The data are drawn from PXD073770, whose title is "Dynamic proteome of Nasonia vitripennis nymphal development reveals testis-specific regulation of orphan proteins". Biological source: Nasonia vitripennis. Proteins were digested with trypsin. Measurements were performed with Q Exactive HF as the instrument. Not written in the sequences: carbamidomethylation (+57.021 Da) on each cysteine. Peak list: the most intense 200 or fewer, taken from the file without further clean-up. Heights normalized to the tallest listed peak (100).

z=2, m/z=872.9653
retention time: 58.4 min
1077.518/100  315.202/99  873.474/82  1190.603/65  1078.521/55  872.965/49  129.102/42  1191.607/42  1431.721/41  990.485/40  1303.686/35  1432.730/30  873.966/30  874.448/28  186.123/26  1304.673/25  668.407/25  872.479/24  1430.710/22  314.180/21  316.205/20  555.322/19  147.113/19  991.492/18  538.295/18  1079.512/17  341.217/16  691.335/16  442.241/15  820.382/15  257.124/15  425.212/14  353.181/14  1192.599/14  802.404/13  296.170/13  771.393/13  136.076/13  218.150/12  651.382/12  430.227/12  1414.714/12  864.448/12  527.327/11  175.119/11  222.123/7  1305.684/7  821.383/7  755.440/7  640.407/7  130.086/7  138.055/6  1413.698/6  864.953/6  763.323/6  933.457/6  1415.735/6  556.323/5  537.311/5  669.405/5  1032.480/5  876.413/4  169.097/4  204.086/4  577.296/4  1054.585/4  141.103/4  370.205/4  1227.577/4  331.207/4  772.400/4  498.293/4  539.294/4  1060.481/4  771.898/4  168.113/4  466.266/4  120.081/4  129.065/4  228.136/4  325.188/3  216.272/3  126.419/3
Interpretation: GKQQLISGIENFDPAK (confidence 0.99)
Molecular formula: C77H125N21O25 | Precursor mass error: +0.3 ppm | Matched intensity: 69% | Bonds covered: 14 of 15 | Source protein: Thymosin beta (100113623, A0A7M7G5R1) | Location: 91-106 | Protein's organism: Nasonia vitripennis | Measured neutral mass: 1743.916 Da | Order not shown by the fragments: G1-K2
Assignments: 1077.52 [y10], 315.20 [y3], 1190.60 [y11], 1078.52 [y10 isotope], 872.97 [p++], 129.10 [y1-H2O], 1191.61 [y11 isotope], 990.49 [y9], 1303.69 [y12], 186.12 [b2], 668.41 [b6], 1430.71 [b13], 314.18 [b3], 316.21 [y3 isotope], 555.32 [b5], 147.11 [y1], 991.49 [y9 isotope], 538.30 [b5-NH3], 691.34 [y6], 442.24 [b4], 820.38 [y7], 257.12 [internal-QQ], 425.21 [b4-NH3], 296.17 [b3-H2O], 771.39 [y14-H2O++], 218.15 [y2], 651.38 [b6-NH3], 430.23 [y4], 1414.71 [y13-NH3], 864.45 [p-NH3++], 527.33 [a5], 821.38 [y7 isotope], 755.44 [b7], 640.41 [a6], 130.09 [y1-NH3], 1413.70 [b13-NH3], 864.95 [p-NH3++ isotope], 933.46 [y8], 556.32 [b5 isotope], 537.31 [b5-H2O], 669.41 [b6 isotope], 169.10 [b2-NH3], 577.30 [y5], 1054.59 [b10], 370.21 [internal-QQL], 772.40 [y14-H2O++ 2nd isotope], 539.29 [b5-NH3 isotope], 1060.48 [y10-NH3], 771.90 [y14-H2O++ isotope], 168.11 [b2-H2O], 120.08 [immonium F]